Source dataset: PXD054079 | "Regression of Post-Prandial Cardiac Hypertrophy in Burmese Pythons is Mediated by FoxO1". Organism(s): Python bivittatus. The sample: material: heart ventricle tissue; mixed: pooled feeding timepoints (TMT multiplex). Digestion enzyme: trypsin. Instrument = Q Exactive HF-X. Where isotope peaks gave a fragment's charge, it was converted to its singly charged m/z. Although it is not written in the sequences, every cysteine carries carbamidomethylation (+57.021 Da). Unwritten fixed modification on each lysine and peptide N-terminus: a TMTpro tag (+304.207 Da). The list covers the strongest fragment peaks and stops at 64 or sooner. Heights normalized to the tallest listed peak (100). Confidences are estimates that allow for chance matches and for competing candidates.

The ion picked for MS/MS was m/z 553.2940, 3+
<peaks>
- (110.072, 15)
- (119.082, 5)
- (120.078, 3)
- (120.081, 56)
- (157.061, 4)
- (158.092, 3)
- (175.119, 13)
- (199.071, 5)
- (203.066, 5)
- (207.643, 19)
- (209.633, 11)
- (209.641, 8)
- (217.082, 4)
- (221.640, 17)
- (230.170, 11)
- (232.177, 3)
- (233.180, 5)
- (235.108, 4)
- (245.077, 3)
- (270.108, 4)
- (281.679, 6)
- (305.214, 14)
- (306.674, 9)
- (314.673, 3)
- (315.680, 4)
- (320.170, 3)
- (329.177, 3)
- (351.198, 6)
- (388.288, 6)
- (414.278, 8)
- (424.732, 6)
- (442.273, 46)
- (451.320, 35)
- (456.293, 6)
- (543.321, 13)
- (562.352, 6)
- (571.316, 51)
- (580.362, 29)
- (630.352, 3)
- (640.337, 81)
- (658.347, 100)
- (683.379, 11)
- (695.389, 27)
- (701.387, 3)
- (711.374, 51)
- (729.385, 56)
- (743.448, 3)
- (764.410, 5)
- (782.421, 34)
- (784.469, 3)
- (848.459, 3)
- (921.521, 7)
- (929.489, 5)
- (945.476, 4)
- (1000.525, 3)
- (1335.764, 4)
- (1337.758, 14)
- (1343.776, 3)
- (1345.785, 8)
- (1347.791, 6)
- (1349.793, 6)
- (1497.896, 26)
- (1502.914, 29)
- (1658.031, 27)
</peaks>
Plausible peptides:
  HESAFSDEK (very high, 99%)
Modifications: only the fixed ones
Backbone bonds with an ion: 8 of 8
Measured neutral mass: 1656.860 Da
Residues whose order the peaks leave open: none
Marked peaks: 110.07 is immonium H, 120.08 is immonium F, 199.07 is int. ES-H2O, 203.07 is int. SD, 217.08 is int. ES, 221.64 is b1(2+), 235.11 is int. FS, 245.08 is int. DE, 281.68 is y2-H2O(2+), 305.21 is cleaved tag, 414.28 is a1, 442.27 is b1, 451.32 is y1, 543.32 is a2, 562.35 is y2-H2O, 571.32 is b2, 580.36 is y2, 630.35 is a3, 640.34 is b3-H2O, 658.35 is b3, 695.39 is y3, 701.39 is a4, 711.37 is b4-H2O, 729.39 is b4, 764.41 is y4-H2O, 782.42 is y4, 929.49 is y5, 945.48 is b6-H2O, 1000.53 is y6